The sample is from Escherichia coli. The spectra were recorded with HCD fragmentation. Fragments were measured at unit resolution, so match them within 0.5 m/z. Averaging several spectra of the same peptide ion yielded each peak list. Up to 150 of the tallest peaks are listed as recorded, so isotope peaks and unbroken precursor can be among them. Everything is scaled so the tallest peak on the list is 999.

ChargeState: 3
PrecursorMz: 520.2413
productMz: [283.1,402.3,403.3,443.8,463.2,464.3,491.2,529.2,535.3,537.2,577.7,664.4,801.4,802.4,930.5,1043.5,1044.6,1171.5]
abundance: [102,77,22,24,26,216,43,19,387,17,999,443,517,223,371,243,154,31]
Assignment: NN[Deamidated]SAQLEHEATTSR
Reliability: 0.65
Alternative assignments: N[Deamidated]NSAQLEHEATTSR (prob. 0.35)
Source protein: Iron-sulfur cluster assembly protein SufB (sufB, P77522)
Identified fragments for the leading candidate: y12+++ (443.8), y4 (464.3), y5 (535.3), y6 (664.4), y7 (801.4), y7 isotope (802.4), y8 (930.5), y9 (1043.5), y9 isotope (1044.6), y10 (1171.5)